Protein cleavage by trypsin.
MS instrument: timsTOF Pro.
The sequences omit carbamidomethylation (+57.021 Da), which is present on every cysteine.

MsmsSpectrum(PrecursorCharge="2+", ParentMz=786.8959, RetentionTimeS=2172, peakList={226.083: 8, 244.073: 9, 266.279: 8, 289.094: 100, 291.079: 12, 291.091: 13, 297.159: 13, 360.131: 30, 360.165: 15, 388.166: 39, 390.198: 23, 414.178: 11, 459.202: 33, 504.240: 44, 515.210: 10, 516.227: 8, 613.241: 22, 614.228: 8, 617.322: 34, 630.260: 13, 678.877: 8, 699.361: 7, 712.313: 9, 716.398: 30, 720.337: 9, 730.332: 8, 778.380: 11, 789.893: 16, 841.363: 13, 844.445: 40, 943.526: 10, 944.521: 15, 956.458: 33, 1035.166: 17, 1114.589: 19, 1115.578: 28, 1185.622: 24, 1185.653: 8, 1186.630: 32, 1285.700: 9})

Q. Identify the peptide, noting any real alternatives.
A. CGAVAGNVQVLNNEK (confidence 99%)

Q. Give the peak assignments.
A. {"y3": 390.198, "y4": 504.240, "y5": 617.322, "y6": 716.398, "y7": 844.445, "y8": 943.526, "y10": 1114.589, "y11": 1185.622, "b3": 289.094, "b4": 388.166, "b5": 459.202, "b6": 516.227, "b7": 630.260, "b10": 956.458, "y6-NH3": 699.361, "b7-NH3": 613.241, "b8-NH3": 712.313, "precursor-NH3²⁺": 778.380, "y11 13C": 1186.630}